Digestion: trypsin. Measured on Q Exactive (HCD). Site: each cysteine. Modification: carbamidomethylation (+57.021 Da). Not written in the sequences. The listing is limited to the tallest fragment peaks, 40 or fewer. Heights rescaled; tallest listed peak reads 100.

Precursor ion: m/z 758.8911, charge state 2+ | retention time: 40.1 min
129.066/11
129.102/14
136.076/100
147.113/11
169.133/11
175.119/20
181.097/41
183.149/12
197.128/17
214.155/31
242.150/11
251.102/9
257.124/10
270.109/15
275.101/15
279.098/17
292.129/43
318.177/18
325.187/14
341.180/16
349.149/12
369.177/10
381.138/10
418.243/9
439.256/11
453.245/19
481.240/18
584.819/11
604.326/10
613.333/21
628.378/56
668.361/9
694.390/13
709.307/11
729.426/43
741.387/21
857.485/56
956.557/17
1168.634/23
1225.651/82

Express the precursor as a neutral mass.
Computed: 1515.768 Da. Method: (m/z − 1.00728) × 2.

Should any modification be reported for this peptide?
No modification to report.

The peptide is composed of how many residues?
A total of 14 residues.

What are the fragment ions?
175.119 = y1, 418.243 = y4, 628.378 = y6, 729.426 = y7, 857.485 = y8, 956.557 = y9, 1168.634 = y11, 584.819 = y11++, 1225.651 = y12, 613.333 = y12++, 292.129 = b2, 349.149 = b3, 604.326 = y12-H2O++, 668.361 = y13-H2O++, 275.101 = b2-NH3, 270.109 = int GPD, 369.177 = int GPDV, 136.076 = imm(Y)

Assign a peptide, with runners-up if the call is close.
YQGPDVQTPLGSVR - high, 99%

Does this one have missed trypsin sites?
No site was missed.

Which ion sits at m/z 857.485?
The identity of the m/z 857.485 peak is y8: the last 8 residues (QTPLGSVR), charge 1+.

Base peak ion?
The signal at m/z 136.076 is annotated imm(Y): the immonium ion of tyrosine.